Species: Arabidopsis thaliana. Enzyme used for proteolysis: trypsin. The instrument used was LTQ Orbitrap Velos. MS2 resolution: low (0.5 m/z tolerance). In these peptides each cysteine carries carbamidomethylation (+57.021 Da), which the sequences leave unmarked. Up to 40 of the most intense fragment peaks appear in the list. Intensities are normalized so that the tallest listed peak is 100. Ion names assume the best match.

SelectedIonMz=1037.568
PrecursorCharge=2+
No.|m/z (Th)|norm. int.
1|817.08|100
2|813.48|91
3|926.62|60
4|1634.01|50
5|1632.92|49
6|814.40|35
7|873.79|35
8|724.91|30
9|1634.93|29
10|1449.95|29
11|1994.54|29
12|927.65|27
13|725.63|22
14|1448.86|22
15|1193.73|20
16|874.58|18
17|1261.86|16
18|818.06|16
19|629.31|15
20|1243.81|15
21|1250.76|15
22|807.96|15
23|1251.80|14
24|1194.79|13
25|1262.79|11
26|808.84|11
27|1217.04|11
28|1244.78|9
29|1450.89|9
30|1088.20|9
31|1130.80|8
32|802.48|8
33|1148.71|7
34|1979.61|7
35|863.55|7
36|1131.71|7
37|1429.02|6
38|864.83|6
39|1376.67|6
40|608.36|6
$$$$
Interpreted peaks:
mz,ion
629.31,y6
813.48,y8 +PS
926.62,y9 +L
1193.73,y12 +PGI
1250.76,y13 +G
1448.86,y15 +PT
724.91,y15(2+)
1632.92,y17 +PS
817.08,y17(2+)
873.79,y18(2+) +L
1148.71,b13
1261.86,b14 +L
807.96,y17-18(2+)
608.36,b7-18
863.55,b10-18
1130.80,b13-18
1243.81,b14-18
814.40,y8 13C
927.65,y9 13C
1194.79,y12 13C
1244.78,b14-18 13C
1251.80,y13 13C
1262.79,b14 13C
1634.01,y17 13C
Likeliest peptide: GTGILPSPTGPGILPSPAQGTR
Match confidence: 45%
Alternative assignments: GTGLLPSPTGPGILPSPAQGTR 45%